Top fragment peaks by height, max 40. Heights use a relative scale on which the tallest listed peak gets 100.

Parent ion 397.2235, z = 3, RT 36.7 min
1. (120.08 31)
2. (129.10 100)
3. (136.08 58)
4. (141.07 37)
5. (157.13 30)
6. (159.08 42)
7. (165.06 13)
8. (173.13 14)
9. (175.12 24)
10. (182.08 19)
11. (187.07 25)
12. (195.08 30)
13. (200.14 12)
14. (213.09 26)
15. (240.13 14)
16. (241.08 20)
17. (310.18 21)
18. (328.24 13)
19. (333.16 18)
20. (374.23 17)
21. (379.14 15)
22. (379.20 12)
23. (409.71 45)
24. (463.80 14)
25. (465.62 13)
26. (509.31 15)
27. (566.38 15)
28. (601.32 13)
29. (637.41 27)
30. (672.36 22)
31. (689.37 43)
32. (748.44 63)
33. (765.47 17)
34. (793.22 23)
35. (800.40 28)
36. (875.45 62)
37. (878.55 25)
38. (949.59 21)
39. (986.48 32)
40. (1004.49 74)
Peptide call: (-17.03)-QEALQKAKKY [0.99]
Modifications: cyclisation to pyroglutamate on the N-terminus
Calculated monoisotopic mass: 1188.6503 Da
Precursor mass error: -1.3 ppm
Intensity explained: 28%
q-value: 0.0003
Protein match: Poly(U)-binding-splicing factor PUF60 (PUF60, Q9UHX1)
Residues: 64-73
Labelled peaks:
136.08	Y immonium
182.08	y1
213.09	a2
241.08	b2
310.18	y2
328.24	internal-KAK
509.31	y4
637.41	y5
748.44	y6-NH3
765.47	y6
878.55	y7
949.59	y8

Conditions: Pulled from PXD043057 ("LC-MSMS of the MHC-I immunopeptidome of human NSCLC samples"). Species sampled: Homo sapiens. Experimental condition: material: lung tumor tissue; clinical group: non-small cell lung carcinoma; extract: MHC class I immunoprecipitation (W6/32), eluted peptides. The analysis was done without digesting the sample with a protease. MS/MS acquired on orbitrap.